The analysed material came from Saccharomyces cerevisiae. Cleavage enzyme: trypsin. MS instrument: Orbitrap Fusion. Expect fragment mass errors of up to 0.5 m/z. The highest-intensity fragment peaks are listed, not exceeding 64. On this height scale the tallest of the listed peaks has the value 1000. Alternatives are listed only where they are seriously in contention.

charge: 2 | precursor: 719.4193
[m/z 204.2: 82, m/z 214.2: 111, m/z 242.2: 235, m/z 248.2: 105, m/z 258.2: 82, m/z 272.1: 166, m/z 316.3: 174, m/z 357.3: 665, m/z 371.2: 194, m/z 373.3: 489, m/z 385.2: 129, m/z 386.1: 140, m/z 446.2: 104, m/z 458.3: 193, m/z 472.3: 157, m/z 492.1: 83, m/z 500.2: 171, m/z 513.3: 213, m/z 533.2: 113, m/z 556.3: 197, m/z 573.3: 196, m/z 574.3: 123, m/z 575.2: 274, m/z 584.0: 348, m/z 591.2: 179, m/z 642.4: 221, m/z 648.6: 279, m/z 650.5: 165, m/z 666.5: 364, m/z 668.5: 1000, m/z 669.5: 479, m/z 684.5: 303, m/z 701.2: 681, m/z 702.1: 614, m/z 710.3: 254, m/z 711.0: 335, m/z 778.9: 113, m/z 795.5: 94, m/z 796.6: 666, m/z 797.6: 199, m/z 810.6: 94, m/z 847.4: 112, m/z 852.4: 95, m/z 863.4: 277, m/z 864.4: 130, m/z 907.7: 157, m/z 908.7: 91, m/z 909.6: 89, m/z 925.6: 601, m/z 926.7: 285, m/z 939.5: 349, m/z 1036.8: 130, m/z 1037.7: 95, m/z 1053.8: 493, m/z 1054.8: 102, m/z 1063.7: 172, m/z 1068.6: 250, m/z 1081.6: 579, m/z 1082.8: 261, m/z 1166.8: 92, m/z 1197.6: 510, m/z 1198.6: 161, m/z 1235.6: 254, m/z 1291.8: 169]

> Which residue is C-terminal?
Lysine (K)

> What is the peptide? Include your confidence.
AAELQEKPLTPLK, secure, 99%

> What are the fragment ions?
| m/z | ion |
|---|---|
| 242.2 | y2-H2O |
| 272.1 | b3 |
| 357.3 | y3 |
| 385.2 | b4 |
| 458.3 | y4 |
| 513.3 | b5 |
| 584.0 | y10++ |
| 642.4 | b6 |
| 648.6 | y11++ |
| 650.5 | y6-H2O |
| 668.5 | y6 |
| 669.5 | y6 M+1 |
| 710.3 | prec-H2O++ |
| 796.6 | y7 |
| 797.6 | y7 M+1 |
| 925.6 | y8 |
| 926.7 | y8 M+1 |
| 1053.8 | y9 |
| 1054.8 | y9 M+1 |
| 1063.7 | b10-H2O |
| 1081.6 | b10 |
| 1082.8 | b10 M+1 |
| 1166.8 | y10 |
| 1291.8 | b12 |

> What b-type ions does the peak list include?
b3, b4, b5, b6, b10 and b12.

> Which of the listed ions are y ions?
y3, y4, y6, y7, y8, y9, y10 and y11.

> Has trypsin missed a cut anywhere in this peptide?
No.